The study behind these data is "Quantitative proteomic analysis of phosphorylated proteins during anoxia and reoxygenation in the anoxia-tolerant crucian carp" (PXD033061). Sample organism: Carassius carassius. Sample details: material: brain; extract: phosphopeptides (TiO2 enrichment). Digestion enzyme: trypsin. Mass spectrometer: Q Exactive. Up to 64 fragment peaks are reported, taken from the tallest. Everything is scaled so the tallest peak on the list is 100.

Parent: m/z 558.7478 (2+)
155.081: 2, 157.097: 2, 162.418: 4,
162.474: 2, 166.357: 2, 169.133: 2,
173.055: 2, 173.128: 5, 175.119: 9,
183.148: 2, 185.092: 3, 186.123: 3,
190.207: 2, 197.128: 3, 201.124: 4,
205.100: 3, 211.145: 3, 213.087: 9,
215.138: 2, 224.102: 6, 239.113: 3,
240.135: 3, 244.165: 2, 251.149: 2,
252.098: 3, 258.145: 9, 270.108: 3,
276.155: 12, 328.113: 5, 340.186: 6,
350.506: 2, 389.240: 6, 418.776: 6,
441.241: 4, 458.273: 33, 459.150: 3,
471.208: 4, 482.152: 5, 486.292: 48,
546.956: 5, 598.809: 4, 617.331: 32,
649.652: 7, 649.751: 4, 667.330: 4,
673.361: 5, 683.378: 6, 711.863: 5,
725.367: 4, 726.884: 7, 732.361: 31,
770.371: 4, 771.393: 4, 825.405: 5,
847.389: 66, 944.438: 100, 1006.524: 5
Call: DGPDDMPLEK
Estimated confidence: 99%
Chemical formula: C46H73N11O19S; Mass error: +0.5 ppm; Bond coverage: 7 of 9; Observed mass: 1115.481 Da
What each peak is:
155.081: 2 = internal GP, 157.097: 2 = ?, 162.418: 4 = ?,
162.474: 2 = ?, 166.357: 2 = ?, 169.133: 2 = ?,
173.055: 2 = b2, 173.128: 5 = ?, 175.119: 9 = ?,
183.148: 2 = internal PL-CO, 185.092: 3 = internal PD-CO, 186.123: 3 = ?,
190.207: 2 = ?, 197.128: 3 = ?, 201.124: 4 = ?,
205.100: 3 = ?, 211.145: 3 = internal PL, 213.087: 9 = internal PD,
215.138: 2 = ?, 224.102: 6 = ?, 239.113: 3 = ?,
240.135: 3 = ?, 244.165: 2 = ?, 251.149: 2 = ?,
252.098: 3 = b3-H2O, 258.145: 9 = y2-H2O, 270.108: 3 = b3,
276.155: 12 = y2, 328.113: 5 = internal PDD, 340.186: 6 = internal PLE,
350.506: 2 = ?, 389.240: 6 = y3, 418.776: 6 = ?,
441.241: 4 = ?, 458.273: 33 = ?, 459.150: 3 = internal PDDM,
471.208: 4 = ?, 482.152: 5 = b5-H2O, 486.292: 48 = y4,
546.956: 5 = ?, 598.809: 4 = ?, 617.331: 32 = y5,
649.652: 7 = ?, 649.751: 4 = ?, 667.330: 4 = ?,
673.361: 5 = ?, 683.378: 6 = ?, 711.863: 5 = ?,
725.367: 4 = ?, 726.884: 7 = ?, 732.361: 31 = y6,
770.371: 4 = ?, 771.393: 4 = ?, 825.405: 5 = ?,
847.389: 66 = y7, 944.438: 100 = y8, 1006.524: 5 = ?